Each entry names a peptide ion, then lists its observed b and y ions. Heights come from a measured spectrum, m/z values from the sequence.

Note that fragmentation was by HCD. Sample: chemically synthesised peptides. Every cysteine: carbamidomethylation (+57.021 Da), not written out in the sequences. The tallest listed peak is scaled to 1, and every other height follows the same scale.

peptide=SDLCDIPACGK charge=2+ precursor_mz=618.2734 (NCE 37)
147.113  0.03 [y1]
203.066  0.13 [b2]
204.134  0.08 [y2]
316.150  0.08 [b3]
364.165  0.38 [y3]
435.202  0.12 [y4]
476.181  0.02 [b4]
532.255  1.00 [y5]
591.208  0.03 [b5]
645.339  0.13 [y6]
760.366  0.11 [y7]
920.396  0.09 [y8]

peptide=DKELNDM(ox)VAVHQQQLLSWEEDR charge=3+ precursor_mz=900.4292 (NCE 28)
175.119  0.71 [y1]
244.129  0.36 [b2]
290.146  0.36 [y2]
373.172  0.71 [b3]
486.256  0.36 [b4]
548.231  0.29 [y4]
698.830  0.43 [b12^2]
715.326  0.29 [b6]
716.347  0.21 [y11^2]
734.310  0.50 [y5]
762.859  0.21 [b13^2]
784.876  1.00 [y12^2]
821.342  1.00 [y6]
826.888  0.36 [b14^2]
869.929  0.79 [y14^2]
883.431  0.29 [b15^2]
919.463  0.29 [y15^2]
934.427  1.00 [y7]
992.981  0.43 [y16^2]
1047.510  0.43 [y8]
1050.494  0.36 [y17^2]
1107.516  0.86 [y18^2]
1131.535  0.29 [b10]
1164.058  0.79 [y19^2]
1175.569  0.71 [y9]
1228.579  0.79 [y20^2]
1268.594  0.29 [b11]
1303.628  0.64 [y10]
1431.686  0.36 [y11]
1568.745  0.43 [y12]

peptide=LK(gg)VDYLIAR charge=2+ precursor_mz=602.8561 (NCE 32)
175.119  0.06 [y1]
246.156  0.06 [y2]
356.229  0.08 [b2]
359.240  0.05 [y3]
455.298  0.07 [b3]
472.324  0.05 [y4]
546.314  0.16 [y8^2]
570.325  0.01 [b4]
635.388  0.23 [y5]
733.388  0.02 [b5]
750.414  0.45 [y6]
846.472  0.02 [b6]
849.483  1.00 [y7]
959.556  0.01 [b7]
1091.621  0.08 [y8]

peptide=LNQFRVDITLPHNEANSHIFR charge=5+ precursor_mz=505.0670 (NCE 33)
175.119  0.20 [y1]
228.134  0.15 [b2]
286.669  0.16 [y4^2]
322.187  0.34 [y2]
330.185  0.11 [y5^2]
356.193  0.02 [b3]
387.206  0.04 [y6^2]
408.867  0.35 [y10^3]
422.725  0.08 [y7^2]
435.271  0.56 [y3]
441.218  0.85 [y11^3]
478.913  0.04 [y12^3]
487.246  0.04 [y8^2]
512.595  0.04 [y13^3]
544.268  0.24 [y9^2]
550.290  0.03 [y14^3]
572.330  0.22 [y4]
583.641  0.01 [b15^3]
612.797  0.70 [y10^2]
659.362  0.18 [y5]
661.323  1.00 [y11^2]
717.865  0.07 [y12^2]
722.712  0.08 [y18^3]
765.398  0.04 [y19^3]
768.389  0.05 [y13^2]
773.405  0.15 [y6]
844.442  0.21 [y7]
873.458  0.11 [b7]
882.445  0.01 [y15^2]
973.485  0.19 [y8]
975.495  0.11 [b17^2]
1087.528  0.46 [y9]
1224.587  0.03 [y10]
1321.640  0.02 [y11]

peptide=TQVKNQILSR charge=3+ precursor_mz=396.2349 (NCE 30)
175.119  0.20 [y1]
188.121  0.03 [y3^2]
230.114  0.28 [b2]
262.151  0.28 [y2]
329.182  0.05 [b3]
375.235  1.00 [y3]
429.761  0.25 [y7^2]
479.296  0.16 [y8^2]
488.319  0.26 [y4]
571.320  0.03 [b5]
616.378  0.16 [y5]
699.378  0.10 [b6]
730.421  0.60 [y6]
858.516  0.09 [y7]

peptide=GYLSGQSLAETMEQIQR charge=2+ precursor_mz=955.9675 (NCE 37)
175.119  0.45 [y1]
221.092  0.43 [b2]
303.178  0.25 [y2]
334.176  0.15 [b3]
416.262  0.06 [y3]
544.320  0.32 [y4]
673.363  0.20 [y5]
804.403  0.24 [y6]
905.451  0.53 [y7]
1034.494  0.61 [y8]
1105.531  1.00 [y9]
1218.615  0.48 [y10]
1305.647  0.54 [y11]
1490.727  0.33 [y13]
1577.759  0.32 [y14]

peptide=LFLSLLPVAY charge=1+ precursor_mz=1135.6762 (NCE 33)
182.081  0.09 [y1]
253.118  0.26 [y2]
261.160  1.00 [b2]
352.187  0.07 [y3]
374.244  0.55 [b3]
449.239  0.91 [y4]
461.276  0.78 [b4]
562.324  0.14 [y5]
574.360  0.36 [b5]
687.444  0.05 [b6]